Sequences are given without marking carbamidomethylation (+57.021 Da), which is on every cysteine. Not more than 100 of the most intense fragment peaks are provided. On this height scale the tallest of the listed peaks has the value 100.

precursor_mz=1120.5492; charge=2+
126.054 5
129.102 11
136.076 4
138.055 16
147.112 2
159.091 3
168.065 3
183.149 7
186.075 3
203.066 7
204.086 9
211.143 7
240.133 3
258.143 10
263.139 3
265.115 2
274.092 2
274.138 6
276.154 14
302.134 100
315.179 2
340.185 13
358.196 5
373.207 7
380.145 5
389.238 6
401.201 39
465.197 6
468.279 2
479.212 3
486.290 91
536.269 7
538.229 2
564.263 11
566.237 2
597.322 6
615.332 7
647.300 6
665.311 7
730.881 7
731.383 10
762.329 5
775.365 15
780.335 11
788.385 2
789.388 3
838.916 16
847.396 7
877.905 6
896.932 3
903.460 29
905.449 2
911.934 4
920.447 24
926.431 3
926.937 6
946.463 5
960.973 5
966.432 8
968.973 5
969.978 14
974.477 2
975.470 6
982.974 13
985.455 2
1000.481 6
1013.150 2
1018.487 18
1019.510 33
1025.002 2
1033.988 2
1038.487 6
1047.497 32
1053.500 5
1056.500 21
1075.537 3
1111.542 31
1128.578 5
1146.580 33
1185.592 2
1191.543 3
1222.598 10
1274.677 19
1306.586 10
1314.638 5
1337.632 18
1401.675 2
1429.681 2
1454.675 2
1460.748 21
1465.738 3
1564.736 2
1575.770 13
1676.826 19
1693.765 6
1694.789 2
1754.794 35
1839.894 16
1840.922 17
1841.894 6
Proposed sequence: SDVVYTDWKKDKCEPLEK - high
Mods: only the fixed ones | Molecular formula: C99H154N24O33S | Theoretical neutral mass: 2239.0831 Da | Precursor error: +0.3 ppm | Protein: Alpha-1-acid glycoprotein 1 (ORM1, P02763) | Species: Homo sapiens | Precursor neutral mass: 2239.084 Da
Marked peaks: 147.11 -> y_1 | 276.15 -> y_2 | 389.24 -> y_3 | 486.29 -> y_4 | 615.33 -> y_5 | 775.37 -> y_6 | 903.46 -> y_7 | 1018.49 -> y_8 | 1146.58 -> y_9 | 1274.68 -> y_10 | 1460.75 -> y_11 | 730.88 -> y_11(2+) | 1575.77 -> y_12 | 788.39 -> y_12(2+) | 1676.83 -> y_13 | 838.92 -> y_13(2+) | 1839.89 -> y_14 | 920.45 -> y_14(2+) | 969.98 -> y_15(2+) | 1019.51 -> y_16(2+) | 203.07 -> b_2 | 302.13 -> b_3 | 401.20 -> b_4 | 564.26 -> b_5 | 665.31 -> b_6 | 780.34 -> b_7 | 1222.60 -> b_10 | 1337.63 -> b_11 | 1465.74 -> b_12 | 1754.79 -> b_14 | 877.91 -> b_14(2+) | 926.43 -> b_15(2+) | 982.97 -> b_16(2+) | 1047.50 -> b_17(2+) | 129.10 -> y_1-H2O | 258.14 -> y_2-H2O | 468.28 -> y_4-H2O | 597.32 -> y_5-H2O | 1000.48 -> y_8-H2O | 1128.58 -> y_9-H2O | 911.93 -> y_14-NH3(2+) | 960.97 -> y_15-H2O(2+) | 647.30 -> b_6-H2O | 762.33 -> b_7-H2O | 1038.49 -> b_17-H2O(2+) | 274.14 -> a_3 | 373.21 -> a_4 | 536.27 -> a_5 | 1111.54 -> prec-H2O(2+) | 183.15 -> PL-CO internal | 211.14 -> PL internal | 263.14 -> VY internal | 265.12 -> YT internal | 315.18 -> WK internal | 340.19 -> EPL internal | 380.15 -> YTD internal | 479.21 -> VYTD internal | 136.08 -> imm(Y) | 159.09 -> imm(W) | 731.38 -> y_11(2+) isotope | 926.94 -> b_15(2+) isotope

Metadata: The sample was sourced from Homo sapiens. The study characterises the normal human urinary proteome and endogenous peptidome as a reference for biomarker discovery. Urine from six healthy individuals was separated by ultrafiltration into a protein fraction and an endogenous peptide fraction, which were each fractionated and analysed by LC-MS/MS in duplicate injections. The sample: material: urine; clinical group: healthy; extract: protein fraction (ultrafiltration retentate, digested); fraction: fraction 7-9; method: LC-MS/MS, Q Exactive. Peptide fragmentation: HCD.